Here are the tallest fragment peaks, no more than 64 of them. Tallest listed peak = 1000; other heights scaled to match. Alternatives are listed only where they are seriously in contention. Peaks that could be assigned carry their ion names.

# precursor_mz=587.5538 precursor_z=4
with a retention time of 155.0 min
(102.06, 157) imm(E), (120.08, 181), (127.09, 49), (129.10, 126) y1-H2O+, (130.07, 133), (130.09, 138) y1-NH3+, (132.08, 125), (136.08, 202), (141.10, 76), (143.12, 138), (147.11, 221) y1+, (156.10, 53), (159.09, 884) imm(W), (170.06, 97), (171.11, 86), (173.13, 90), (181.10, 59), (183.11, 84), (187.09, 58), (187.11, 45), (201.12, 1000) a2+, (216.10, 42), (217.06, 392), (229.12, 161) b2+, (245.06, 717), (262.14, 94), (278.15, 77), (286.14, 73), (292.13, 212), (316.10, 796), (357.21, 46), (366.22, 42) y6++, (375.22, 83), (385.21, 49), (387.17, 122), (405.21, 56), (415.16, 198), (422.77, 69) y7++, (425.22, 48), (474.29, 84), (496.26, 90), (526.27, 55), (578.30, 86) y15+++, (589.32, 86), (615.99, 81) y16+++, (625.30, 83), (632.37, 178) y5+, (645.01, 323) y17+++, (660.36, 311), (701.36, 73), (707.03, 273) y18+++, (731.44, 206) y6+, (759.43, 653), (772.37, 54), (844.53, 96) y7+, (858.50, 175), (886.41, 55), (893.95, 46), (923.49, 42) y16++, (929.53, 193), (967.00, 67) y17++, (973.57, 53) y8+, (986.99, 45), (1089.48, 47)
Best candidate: DLWSLGRENSSEELVSRLEK, probability 90%
Modified residues: none
Chemical formula: C100H163N29O36
Calculated mass: 2346.1816 Da
Mass error: +1.9 ppm
Share of listed intensity explained: 39%
From protein: ATP-binding cassette sub-family C member 6 (ABCC6, O95255)
Taxon: Homo sapiens
Measured neutral mass: 2346.186 Da
Residues whose order the peaks leave open: D1-L2, G6-E12, S16-E19

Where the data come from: Species sampled: Homo sapiens. Experimental condition: method: Q Exactive, LC-MS/MS. Digested with trypsin. Fragmentation was carried out by HCD.